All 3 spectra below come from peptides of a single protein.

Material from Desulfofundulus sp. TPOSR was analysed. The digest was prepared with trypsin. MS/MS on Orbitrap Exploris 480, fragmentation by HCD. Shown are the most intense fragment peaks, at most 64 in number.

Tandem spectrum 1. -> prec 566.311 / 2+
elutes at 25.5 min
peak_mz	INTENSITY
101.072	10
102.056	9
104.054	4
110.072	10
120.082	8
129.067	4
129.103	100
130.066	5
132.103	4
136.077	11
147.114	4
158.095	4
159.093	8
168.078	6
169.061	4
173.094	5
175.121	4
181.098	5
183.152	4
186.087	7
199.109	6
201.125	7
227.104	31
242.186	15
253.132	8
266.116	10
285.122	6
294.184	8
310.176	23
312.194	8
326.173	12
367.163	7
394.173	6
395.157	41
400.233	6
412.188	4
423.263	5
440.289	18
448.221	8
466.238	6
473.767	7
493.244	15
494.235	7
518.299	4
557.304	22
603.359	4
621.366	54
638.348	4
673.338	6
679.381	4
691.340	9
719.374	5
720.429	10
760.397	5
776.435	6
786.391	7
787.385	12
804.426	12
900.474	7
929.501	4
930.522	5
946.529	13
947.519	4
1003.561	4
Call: QGPEVPTLKY
Confidence in the match: 99%
Peak identities: 101.07 (a1); 102.06 (imm(E)); 136.08 (imm(Y)); 158.10 (a2); 168.08 (b2-H2O); 169.06 (b2-NH3); 181.10 (int PT-H2O); 186.09 (b2); 199.11 (int PT); 227.10 (int PE); 242.19 (int LK); 266.12 (b3-NH3); 294.18 (int PTL-H2O); 310.18 (y2); 312.19 (int PTL); 326.17 (int PEV); 394.17 (b4-H2O); 395.16 (b4-NH3); 412.19 (b4); 423.26 (y3); 440.29 (int PTLK); 473.77 (y8 2+); 493.24 (b5-H2O); 494.24 (b5-NH3); 557.30 (parent-H2O 2+); 603.36 (y5-H2O); 621.37 (y5); 691.34 (b7-H2O); 720.43 (y6); 804.43 (b8-H2O); 929.50 (y8-NH3); 946.53 (y8); 1003.56 (y9)

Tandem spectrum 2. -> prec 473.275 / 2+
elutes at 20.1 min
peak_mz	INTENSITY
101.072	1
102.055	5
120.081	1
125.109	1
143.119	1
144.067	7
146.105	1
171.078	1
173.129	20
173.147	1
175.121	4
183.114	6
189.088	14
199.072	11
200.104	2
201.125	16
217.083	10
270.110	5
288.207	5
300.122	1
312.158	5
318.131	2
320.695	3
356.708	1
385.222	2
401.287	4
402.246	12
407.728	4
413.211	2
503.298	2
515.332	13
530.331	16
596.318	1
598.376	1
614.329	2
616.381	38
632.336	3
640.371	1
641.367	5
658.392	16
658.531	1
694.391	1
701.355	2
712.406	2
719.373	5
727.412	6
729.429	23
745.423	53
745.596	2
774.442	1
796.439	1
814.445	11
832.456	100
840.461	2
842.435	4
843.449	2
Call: ISETLNRL
Confidence in the match: 99%
Peak identities: 102.06 (imm(E)); 173.13 (a2); 183.11 (b2-H2O); 189.09 (int SE-CO); 199.07 (int SE-H2O); 201.13 (b2); 217.08 (int SE); 288.21 (y2); 300.12 (int SET-H2O); 312.16 (b3-H2O); 318.13 (int SET); 385.22 (y3-NH3); 402.25 (y3); 407.73 (b7 2+); 515.33 (y4); 598.38 (y5-H2O); 616.38 (y5); 727.41 (y6-H2O); 745.42 (y6); 796.44 (b7-H2O); 814.45 (b7); 832.46 (y7)

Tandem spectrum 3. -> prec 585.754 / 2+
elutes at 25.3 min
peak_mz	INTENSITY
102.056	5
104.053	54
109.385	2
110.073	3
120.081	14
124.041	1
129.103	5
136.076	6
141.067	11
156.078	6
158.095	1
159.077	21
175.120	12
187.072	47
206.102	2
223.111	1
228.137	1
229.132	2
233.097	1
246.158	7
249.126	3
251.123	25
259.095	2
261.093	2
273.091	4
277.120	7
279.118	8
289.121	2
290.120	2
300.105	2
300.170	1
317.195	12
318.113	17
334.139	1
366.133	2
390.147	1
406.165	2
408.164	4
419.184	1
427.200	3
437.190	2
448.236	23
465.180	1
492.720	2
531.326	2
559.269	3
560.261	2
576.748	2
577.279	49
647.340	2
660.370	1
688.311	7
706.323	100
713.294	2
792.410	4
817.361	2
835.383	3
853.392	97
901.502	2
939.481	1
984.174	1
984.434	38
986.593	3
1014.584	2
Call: GEMFEEMAAR
Confidence in the match: 99%
Peak identities: 102.06 (imm(E)); 104.05 (imm(M)); 120.08 (imm(F)); 158.10 (y1-NH3); 159.08 (a2); 175.12 (y1); 187.07 (b2); 229.13 (y2-NH3); 233.10 (int EM-CO); 246.16 (y2); 249.13 (int FE-CO); 251.12 (int MF-CO); 259.10 (int EE); 261.09 (int EM); 277.12 (int FE); 279.12 (int MF); 290.12 (a3); 300.11 (b3-H2O); 300.17 (y3-NH3); 317.20 (y3); 318.11 (b3); 390.15 (int EMF-H2O); 406.17 (int FEE); 408.16 (int EMF); 427.20 (y7 2+); 437.19 (a4); 448.24 (y4); 465.18 (b4); 492.72 (y8 2+); 559.27 (y5-H2O); 576.75 (parent-H2O 2+); 577.28 (y5); 688.31 (y6-H2O); 706.32 (y6); 835.38 (y7-H2O); 853.39 (y7); 984.43 (y8)

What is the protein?
Putative adenylylsulfate reductase-associated electron transfer protein QmoB (SAMN02745219_03060, A0A1M6L585, Desulfofundulus thermosubterraneus).

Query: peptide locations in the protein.
GEMFEEMAAR (272-281), QGPEVPTLKY (446-455), ISETLNRL (687-694).

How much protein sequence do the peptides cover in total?
Of the 736 residues in the protein, the peptides cover 28, or 4%.